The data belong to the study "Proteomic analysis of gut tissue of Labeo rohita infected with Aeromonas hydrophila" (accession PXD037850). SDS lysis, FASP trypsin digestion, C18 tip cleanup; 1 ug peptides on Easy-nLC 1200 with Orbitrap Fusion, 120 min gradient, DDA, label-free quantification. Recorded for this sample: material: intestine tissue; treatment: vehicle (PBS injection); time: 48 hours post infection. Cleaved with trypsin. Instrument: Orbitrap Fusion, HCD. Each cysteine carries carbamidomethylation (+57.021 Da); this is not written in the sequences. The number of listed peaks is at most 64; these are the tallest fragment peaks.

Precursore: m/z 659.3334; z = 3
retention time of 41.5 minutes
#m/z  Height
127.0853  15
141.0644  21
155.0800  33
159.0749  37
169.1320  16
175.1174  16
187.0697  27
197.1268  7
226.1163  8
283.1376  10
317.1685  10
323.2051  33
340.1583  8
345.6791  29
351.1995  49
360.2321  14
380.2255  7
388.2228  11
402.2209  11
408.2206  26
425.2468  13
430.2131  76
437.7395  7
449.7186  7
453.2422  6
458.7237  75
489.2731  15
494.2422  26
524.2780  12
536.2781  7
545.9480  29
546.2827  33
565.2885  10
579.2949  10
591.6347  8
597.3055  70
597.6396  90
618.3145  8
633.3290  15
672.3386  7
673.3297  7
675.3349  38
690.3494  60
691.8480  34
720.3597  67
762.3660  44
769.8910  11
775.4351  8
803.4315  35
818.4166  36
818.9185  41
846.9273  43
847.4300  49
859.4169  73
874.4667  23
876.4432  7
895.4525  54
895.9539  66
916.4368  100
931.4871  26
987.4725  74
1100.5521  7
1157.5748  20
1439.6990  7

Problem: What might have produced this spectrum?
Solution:
- GEPGPVGPQGLAGPSGEEGKR	99%

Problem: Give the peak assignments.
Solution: internal PG-CO 127.0853 | internal PG 155.0800 | a_2 159.0749 | internal PV-CO 169.1320 | y_1 175.1174 | b_2 187.0697 | internal PV 197.1268 | internal PQ 226.1163 | internal GPQ 283.1376 | internal GPQG 340.1583 | internal PGPV 351.1995 | y_3 360.2321 | internal PGPVG 408.2206 | y_8++ 430.2131 | y_9-H2O++ 449.7186 | y_9++ 458.7237 | y_4 489.2731 | y_10++ 494.2422 | internal PQGLAG 524.2780 | internal PVGPQG 536.2781 | y_12++ 579.2949 | y_19+++ 597.3055 | y_19+++ iso1 597.6396 | y_5 618.3145 | b_8-H2O 673.3297 | y_6 675.3349 | y_14++ 691.8480 | y_15++ 720.3597 | y_7 762.3660 | y_16++ 769.8910 | y_17++ 818.4166 | y_17++ iso1 818.9185 | y_18++ 846.9273 | y_18++ iso1 847.4300 | y_8 859.4169 | y_19++ 895.4525 | y_19++ iso1 895.9539 | y_9 916.4368 | y_10 987.4725 | y_11 1100.5521 | y_12 1157.5748 | y_15 1439.6990